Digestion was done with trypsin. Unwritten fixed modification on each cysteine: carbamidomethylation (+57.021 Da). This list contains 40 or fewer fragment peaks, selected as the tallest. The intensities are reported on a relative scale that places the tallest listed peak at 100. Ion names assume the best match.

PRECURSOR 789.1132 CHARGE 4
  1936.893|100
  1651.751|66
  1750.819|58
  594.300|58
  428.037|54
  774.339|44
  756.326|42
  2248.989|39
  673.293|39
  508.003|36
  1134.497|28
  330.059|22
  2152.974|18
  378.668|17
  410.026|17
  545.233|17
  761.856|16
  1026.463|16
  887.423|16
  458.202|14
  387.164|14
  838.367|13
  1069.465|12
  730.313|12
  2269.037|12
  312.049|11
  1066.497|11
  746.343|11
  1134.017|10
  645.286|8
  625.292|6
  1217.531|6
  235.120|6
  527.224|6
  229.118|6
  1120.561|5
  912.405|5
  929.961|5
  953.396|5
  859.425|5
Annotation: 594.300 = y4+, 838.367 = y6+ +ED, 953.396 = y7+ +D, 1066.497 = y8+ +L, 761.856 = y11++ +WNR, 1651.751 = y12+ +E, 1750.819 = y13+ +V, 1936.893 = y14+ +W, 1026.463 = y15++ +D, 2152.974 = y16+ +T, 1134.017 = y17++ +N, 387.164 = b3+ +RDD, 458.202 = b4+ +A, 545.233 = b5+ +S, 673.293 = b6+ +Q, 774.339 = b7+ +T, 887.423 = b8+ +L, 1217.531 = b11+ +NTD, 2248.989 = y17-H2O+, 527.224 = b5-H2O+, 756.326 = b7-H2O+, 378.668 = b7-H2O++, 746.343 = a7+, 859.425 = a8+, 229.118 = internal VE
Plausible peptides:
1. RDDASQTLNTDWVEWNRLDEDQQYR | 0.99
Molecular formula: C133H197N41O49; Mass error: +1.7 ppm; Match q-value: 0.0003; Observed mass: 3152.424 Da; Order not shown by the fragments: R1-D3, W15-R17, E20-D21, Q22-R25